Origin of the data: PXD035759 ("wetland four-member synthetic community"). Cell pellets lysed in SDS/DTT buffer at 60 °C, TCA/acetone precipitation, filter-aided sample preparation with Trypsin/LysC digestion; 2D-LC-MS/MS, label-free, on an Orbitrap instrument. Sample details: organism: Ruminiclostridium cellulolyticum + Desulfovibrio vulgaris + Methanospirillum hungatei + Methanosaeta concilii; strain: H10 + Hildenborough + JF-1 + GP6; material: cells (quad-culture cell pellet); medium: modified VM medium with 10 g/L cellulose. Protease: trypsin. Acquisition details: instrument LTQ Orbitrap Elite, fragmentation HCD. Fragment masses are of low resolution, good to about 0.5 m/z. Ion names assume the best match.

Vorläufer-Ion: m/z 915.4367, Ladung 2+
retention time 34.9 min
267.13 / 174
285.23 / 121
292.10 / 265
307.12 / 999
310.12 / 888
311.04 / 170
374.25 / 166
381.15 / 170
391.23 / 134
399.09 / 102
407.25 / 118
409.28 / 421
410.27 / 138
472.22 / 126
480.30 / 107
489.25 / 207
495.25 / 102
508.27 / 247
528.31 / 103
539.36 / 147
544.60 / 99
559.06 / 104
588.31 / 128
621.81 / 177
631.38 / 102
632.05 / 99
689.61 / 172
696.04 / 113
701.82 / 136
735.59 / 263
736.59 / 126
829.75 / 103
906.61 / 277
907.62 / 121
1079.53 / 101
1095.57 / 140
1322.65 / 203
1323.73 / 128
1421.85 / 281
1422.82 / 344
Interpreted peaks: 374.25 [y3] | 489.25 [y4] | 588.31 [y5] | 735.59 [y6] | 1079.53 [y9] | 1322.65 [y11] | 1421.85 [y12] | 829.75 [y14++] | 310.12 [b3] | 409.28 [b4] | 508.27 [b5] | 1095.57 [b10] | 621.81 [b11++] | 472.22 [y4-NH3] | 292.10 [b3-H2O] | 391.23 [b4-H2O] | 381.15 [a4] | 480.30 [a5] | 906.61 [prec-H2O++] | 410.27 [b4 isotope] | 736.59 [y6 isotope] | 1323.73 [y11 isotope]
Proposed peptide: GDHVVNEDTQFVDNIK (0.99)
PTMs: none; Theoretical neutral mass: 1828.8592 Da; Error: -0.2 ppm; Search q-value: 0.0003; Taxon: Ruminiclostridium cellulolyticum; Precursor neutral mass: 1828.859 Da; Order taken from the database: G1-D2, N6-E7, D8-Q10, N14-K16